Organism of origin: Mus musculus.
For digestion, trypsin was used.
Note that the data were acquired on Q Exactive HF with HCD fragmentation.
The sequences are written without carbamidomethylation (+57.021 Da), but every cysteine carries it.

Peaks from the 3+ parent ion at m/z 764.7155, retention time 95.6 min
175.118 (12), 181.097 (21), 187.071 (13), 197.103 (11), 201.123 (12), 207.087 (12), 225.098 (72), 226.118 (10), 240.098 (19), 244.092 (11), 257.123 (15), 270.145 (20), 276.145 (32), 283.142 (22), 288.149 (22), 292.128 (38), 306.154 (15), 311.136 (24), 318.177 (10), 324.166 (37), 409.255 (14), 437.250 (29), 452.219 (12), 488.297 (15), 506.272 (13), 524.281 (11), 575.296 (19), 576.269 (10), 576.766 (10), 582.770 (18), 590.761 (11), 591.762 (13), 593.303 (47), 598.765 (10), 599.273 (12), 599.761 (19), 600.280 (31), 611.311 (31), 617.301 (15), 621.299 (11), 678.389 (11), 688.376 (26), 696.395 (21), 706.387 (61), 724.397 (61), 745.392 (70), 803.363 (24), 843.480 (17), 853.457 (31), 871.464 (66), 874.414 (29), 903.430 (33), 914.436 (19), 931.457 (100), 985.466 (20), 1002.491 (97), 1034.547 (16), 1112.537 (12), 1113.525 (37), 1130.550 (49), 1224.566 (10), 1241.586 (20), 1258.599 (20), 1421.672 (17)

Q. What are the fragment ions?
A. y3 +GNK at 318.177; y4 +R[Methyl] at 488.297; y6 +AE at 688.376; y7 +G at 745.392; y9 +GE at 931.457; y10 +A at 1002.491; y11 +Q at 1130.550; y12 +Q at 1258.599; y13 +Y at 1421.672; b2 +HS at 225.098; b3 +V at 324.166; b4 +I at 437.250; b5 +S at 524.281; b6 +S at 611.311; b7 +L at 724.397; b8 +F at 871.464; y9-NH3 at 914.436; y10-NH3 at 985.466; y11-H2O at 1112.537; y11-NH3 at 1113.525; y12-NH3 at 1241.586; y12-NH3++ at 621.299; b2-H2O at 207.087; b3-H2O at 306.154; b5-H2O at 506.272; b6-H2O at 593.303; b7-H2O at 706.387; b8-H2O at 853.457; a2 at 197.103; a4 at 409.255; internal-GE at 187.071; internal-IS at 201.123; internal-GEG at 244.092; internal-QQ at 257.123; internal-FY-CO at 283.142; internal-YQ at 292.128; internal-FY at 311.136

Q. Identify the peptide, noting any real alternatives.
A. HSVISSLFYQQAGEGAER[Methyl]GNK
Certainty: 90%
Also possible: n/a

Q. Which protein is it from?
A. Obscurin (Obscn, A2AAJ9), residues 7814 to 7834.

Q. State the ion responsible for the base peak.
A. The identity of the m/z 931.457 peak is y9: the last 9 residues (GEGAERGNK), charge 1+.